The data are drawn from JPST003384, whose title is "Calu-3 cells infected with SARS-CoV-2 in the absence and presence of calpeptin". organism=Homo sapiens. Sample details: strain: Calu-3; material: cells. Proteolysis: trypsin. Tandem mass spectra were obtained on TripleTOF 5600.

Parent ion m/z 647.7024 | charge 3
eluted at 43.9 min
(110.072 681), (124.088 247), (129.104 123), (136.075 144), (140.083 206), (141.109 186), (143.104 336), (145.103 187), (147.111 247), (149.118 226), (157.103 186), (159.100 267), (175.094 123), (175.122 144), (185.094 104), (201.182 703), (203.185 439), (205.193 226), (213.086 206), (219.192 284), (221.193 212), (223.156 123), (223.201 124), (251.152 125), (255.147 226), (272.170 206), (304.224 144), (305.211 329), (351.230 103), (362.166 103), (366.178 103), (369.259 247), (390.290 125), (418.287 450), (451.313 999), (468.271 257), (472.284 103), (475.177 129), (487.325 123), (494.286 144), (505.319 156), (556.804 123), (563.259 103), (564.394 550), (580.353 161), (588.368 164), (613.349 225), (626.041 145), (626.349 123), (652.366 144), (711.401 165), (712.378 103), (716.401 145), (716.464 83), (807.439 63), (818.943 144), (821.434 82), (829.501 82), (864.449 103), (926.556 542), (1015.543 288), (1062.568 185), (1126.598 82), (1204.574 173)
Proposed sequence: (itraq8)-K(itraq8)C(mmts)EPIIMTVPR
Est. probability: 99%
PTMs: an iTRAQ 8-plex tag on the N-terminus, an iTRAQ 8-plex tag on K1 and methylthio (MMTS) blocking on C2
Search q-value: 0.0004
Assignments:
(110.072 681) = unassigned, (124.088 247) = unassigned, (129.104 123) = unassigned, (136.075 144) = unassigned, (140.083 206) = unassigned, (141.109 186) = unassigned, (143.104 336) = unassigned, (145.103 187) = unassigned, (147.111 247) = unassigned, (149.118 226) = unassigned, (157.103 186) = unassigned, (159.100 267) = unassigned, (175.094 123) = unassigned, (175.122 144) = y(1), (185.094 104) = unassigned, (201.182 703) = unassigned, (203.185 439) = unassigned, (205.193 226) = unassigned, (213.086 206) = unassigned, (219.192 284) = unassigned, (221.193 212) = unassigned, (223.156 123) = unassigned, (223.201 124) = unassigned, (251.152 125) = unassigned, (255.147 226) = y(2)-NH3, (272.170 206) = y(2), (304.224 144) = unassigned, (305.211 329) = whole tag, (351.230 103) = unassigned, (362.166 103) = unassigned, (366.178 103) = unassigned, (369.259 247) = b(1)(2+), (390.290 125) = unassigned, (418.287 450) = unassigned, (451.313 999) = unassigned, (468.271 257) = unassigned, (472.284 103) = y(4), (475.177 129) = unassigned, (487.325 123) = unassigned, (494.286 144) = unassigned, (505.319 156) = unassigned, (556.804 123) = b(4)(2+), (563.259 103) = unassigned, (564.394 550) = unassigned, (580.353 161) = unassigned, (588.368 164) = unassigned, (613.349 225) = b(5)(2+), (626.041 145) = unassigned, (626.349 123) = unassigned, (652.366 144) = unassigned, (711.401 165) = unassigned, (712.378 103) = unassigned, (716.401 145) = y(6), (716.464 83) = unassigned, (807.439 63) = unassigned, (818.943 144) = unassigned, (821.434 82) = unassigned, (829.501 82) = y(7), (864.449 103) = unassigned, (926.556 542) = y(8), (1015.543 288) = b(3), (1062.568 185) = unassigned, (1126.598 82) = unassigned, (1204.574 173) = y(10)